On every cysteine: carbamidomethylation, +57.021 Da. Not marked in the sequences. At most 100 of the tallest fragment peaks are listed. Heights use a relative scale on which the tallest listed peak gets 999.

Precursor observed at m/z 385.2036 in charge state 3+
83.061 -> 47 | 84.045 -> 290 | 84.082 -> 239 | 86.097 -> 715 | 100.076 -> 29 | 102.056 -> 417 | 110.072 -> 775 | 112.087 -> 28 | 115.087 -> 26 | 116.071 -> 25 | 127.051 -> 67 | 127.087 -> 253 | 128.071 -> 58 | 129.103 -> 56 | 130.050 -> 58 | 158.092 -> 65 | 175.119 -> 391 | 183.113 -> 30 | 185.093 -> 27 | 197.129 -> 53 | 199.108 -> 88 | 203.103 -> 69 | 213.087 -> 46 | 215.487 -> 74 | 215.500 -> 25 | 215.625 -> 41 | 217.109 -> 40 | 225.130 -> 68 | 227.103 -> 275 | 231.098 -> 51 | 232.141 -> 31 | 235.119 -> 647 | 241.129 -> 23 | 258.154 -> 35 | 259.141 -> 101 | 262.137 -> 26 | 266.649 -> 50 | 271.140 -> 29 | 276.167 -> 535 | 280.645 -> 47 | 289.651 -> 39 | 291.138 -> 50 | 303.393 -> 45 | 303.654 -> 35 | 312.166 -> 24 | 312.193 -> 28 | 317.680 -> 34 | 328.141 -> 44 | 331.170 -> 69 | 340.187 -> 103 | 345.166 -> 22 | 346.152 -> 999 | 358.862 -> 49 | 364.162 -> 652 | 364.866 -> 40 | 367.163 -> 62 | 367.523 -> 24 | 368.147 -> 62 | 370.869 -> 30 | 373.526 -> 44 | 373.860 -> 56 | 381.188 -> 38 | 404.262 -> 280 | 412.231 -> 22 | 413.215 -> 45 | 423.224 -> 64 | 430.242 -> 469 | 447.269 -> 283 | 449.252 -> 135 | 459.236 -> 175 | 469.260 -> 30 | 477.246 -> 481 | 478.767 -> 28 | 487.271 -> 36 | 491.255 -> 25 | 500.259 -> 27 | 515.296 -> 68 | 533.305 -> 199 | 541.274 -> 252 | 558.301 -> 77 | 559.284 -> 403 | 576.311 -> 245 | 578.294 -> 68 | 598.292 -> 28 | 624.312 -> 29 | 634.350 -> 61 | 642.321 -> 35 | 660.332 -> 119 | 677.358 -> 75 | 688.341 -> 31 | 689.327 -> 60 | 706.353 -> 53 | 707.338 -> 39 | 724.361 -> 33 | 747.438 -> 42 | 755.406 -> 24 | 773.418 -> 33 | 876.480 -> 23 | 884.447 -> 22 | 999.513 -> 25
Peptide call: HPEITEK[+43.0058]TR
Estimated confidence: probable
Molecular formula: C48H80N16O17 | Precursor error: +0.2 ppm | Share of listed intensity explained: 73% | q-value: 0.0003 | Protein match: LL-diaminopimelate aminotransferase (dapL, Q6LX26) | Location: 298-306 | Residues the ladder does not order: H1-P2
Assigned peaks:
mz,ion
175.119,y1+
276.167,y2+
447.269,y3+
576.311,y4+
677.358,y5+
235.119,b2+
364.162,b3+
477.246,b4+
578.294,b5+
289.651,b5++
707.338,b6+
158.092,y1-NH3+
258.154,y2-H2O+
259.141,y2-NH3+
430.242,y3-NH3+
215.625,y3-NH3++
558.301,y4-H2O+
559.284,y4-NH3+
660.332,y5-NH3+
773.418,y6-NH3+
999.513,y8-NH3+
500.259,y8-NH3++
217.109,b2-H2O+
346.152,b3-H2O+
459.236,b4-H2O+
280.645,b5-H2O++
689.327,b6-H2O+
345.166,b6-H2O++
449.252,a4+
199.108,internal-PE-CO
203.103,internal-TE-CO
213.087,internal-TE-H2O
227.103,internal-PE
231.098,internal-TE
340.187,internal-PEI
84.045,Imm-E-H2O
86.097,Imm-L/I
102.056,Imm-E
110.072,Imm-H
112.087,Imm-R-NH3

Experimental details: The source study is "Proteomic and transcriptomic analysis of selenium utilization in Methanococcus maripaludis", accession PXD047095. The sample was prepared from Methanococcus maripaludis. Conditions of this sample: strain: JJ (DSM 2067); genome: CP026606; material: cells; medium: McSe medium. The proteins had been digested by trypsin. Spectra were recorded on Q Exactive using HCD fragmentation.